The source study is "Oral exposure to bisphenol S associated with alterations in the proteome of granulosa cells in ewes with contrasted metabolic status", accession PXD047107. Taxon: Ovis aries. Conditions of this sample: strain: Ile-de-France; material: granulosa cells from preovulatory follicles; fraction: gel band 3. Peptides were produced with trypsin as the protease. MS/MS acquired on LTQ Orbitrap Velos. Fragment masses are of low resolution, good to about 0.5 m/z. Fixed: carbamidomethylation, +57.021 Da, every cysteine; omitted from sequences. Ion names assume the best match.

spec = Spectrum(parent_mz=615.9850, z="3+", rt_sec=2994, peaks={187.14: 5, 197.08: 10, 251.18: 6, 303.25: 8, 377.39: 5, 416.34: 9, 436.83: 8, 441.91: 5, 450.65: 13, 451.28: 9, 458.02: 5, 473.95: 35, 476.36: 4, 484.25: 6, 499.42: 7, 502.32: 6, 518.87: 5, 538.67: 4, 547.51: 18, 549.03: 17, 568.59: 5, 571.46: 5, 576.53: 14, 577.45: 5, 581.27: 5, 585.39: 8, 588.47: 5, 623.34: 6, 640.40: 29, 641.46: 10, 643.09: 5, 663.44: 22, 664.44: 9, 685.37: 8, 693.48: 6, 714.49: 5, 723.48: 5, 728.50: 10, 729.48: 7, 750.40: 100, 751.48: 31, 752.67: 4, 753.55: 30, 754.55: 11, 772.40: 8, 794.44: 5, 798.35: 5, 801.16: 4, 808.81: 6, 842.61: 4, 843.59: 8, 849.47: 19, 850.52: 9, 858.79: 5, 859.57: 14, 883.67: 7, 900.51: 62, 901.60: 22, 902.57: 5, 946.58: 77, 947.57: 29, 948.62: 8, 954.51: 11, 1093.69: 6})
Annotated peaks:
  303.25 y2+
  377.39 b6++
  416.34 y3+
  450.65 b7++
  473.95 y8++
  499.42 b8++
  547.51 y9++
  549.03 b9++
  576.53 y4+
  577.45 y4+ 13C
  623.34 b5-NH3+
  640.40 b5+
  641.46 b5+ 13C
  663.44 y5+
  664.44 y5+ 13C
  750.40 y6+
  751.48 y6+ 13C
  753.55 b6+
  754.55 b6+ 13C
  772.40 b13++
  849.47 y7+
  850.52 y7+ 13C
  859.57 y14++
  900.51 b7+
  901.60 b7+ 13C
  946.58 y8+
  947.57 y8+ 13C
  1093.69 y9+
ID: KSTWHIFPVSSCIQR
Match probability: 0.99
Bonds covered: 10 of 14
Observed mass: 1844.933 Da
Residues whose order the peaks leave open: S2-H5, Q14-R15